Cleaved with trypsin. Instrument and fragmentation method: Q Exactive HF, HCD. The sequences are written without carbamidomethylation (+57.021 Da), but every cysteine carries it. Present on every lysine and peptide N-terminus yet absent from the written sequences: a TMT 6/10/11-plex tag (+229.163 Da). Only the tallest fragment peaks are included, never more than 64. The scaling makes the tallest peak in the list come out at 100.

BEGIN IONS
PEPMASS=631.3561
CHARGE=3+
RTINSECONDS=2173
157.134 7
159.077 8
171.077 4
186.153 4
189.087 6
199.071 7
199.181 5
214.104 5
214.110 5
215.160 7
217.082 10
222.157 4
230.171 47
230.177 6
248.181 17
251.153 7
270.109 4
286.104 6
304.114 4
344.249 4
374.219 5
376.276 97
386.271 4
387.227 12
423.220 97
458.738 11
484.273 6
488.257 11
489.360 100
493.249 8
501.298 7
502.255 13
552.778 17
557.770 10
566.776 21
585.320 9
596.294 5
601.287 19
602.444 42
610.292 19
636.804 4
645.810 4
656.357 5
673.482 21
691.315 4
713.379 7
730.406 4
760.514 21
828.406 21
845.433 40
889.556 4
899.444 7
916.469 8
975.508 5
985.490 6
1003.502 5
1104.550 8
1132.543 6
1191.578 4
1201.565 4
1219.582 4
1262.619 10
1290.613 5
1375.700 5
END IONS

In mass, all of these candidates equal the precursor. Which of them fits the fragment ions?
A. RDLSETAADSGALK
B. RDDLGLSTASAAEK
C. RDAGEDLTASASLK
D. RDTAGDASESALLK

Final answer: D, RDTAGDASESALLK. Matched b and y ion counts: 5 for A, 4 for B, 5 for C and 22 for D.

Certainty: firm, 99%
Fragment matches:
159.077: AS internal
189.087: DT-CO internal
199.071: DT-H2O internal
217.082: DT internal
230.171: cleaved tag
251.153: b2^2
286.104: SES-H2O internal
304.114: SES internal
376.276: y1
386.271: b1
423.220: b6^2
458.738: b7^2
484.273: b2-NH3
489.360: y2
493.249: b8-H2O^2
501.298: b2
502.255: b8^2
557.770: b9-H2O^2
566.776: b9^2
585.320: b3-NH3
601.287: b10-H2O^2
602.444: y3
610.292: b10^2
636.804: b11-H2O^2
645.810: b11^2
656.357: b4-NH3
673.482: y4
713.379: b5-NH3
730.406: b5
760.514: y5
828.406: b6-NH3
845.433: b6
889.556: y6
899.444: b7-NH3
916.469: b7
975.508: a8
985.490: b8-H2O
1003.502: b8
1104.550: a9
1132.543: b9
1191.578: a10
1201.565: b10-H2O
1219.582: b10
1262.619: a11
1290.613: b11